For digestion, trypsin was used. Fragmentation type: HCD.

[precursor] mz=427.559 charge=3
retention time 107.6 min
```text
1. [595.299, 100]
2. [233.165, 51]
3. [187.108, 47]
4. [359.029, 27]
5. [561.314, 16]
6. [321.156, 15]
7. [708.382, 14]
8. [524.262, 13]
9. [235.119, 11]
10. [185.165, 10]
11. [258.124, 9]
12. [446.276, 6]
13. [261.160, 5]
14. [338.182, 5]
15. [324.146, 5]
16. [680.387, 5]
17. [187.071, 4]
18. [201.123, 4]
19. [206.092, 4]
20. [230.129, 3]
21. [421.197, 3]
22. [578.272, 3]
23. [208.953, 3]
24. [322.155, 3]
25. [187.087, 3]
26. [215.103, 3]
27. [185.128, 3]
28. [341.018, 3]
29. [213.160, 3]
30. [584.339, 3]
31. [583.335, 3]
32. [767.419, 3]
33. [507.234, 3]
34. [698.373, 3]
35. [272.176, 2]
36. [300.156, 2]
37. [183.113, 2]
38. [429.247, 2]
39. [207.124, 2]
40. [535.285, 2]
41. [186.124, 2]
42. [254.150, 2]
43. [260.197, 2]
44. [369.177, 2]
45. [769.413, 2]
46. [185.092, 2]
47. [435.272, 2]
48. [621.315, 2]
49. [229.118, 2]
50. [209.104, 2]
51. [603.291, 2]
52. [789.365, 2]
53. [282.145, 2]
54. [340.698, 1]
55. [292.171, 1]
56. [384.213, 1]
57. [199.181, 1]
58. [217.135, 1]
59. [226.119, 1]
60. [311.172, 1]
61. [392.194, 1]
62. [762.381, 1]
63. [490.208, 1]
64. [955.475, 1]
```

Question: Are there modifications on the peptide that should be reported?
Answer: No modification to report.

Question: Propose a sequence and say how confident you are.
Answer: DVEGLSPHWIK, confident

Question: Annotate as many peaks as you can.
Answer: 187.108 -> a2, 446.276 -> y3, 680.387 -> y5, 215.103 -> b2, 583.335 -> y4, 767.419 -> y6, 429.247 -> y3-17, 260.197 -> y2, 340.698 -> y5^2, 292.171 -> y4^2, 384.213 -> y6^2
Probable co-eluting peptide: LVIDAAHPFAAR, charge 3, m/z 427.58; its peaks: 213.160 -> b2, 561.314 -> y5, 698.373 -> y6, 769.413 -> y7, 955.475 -> y9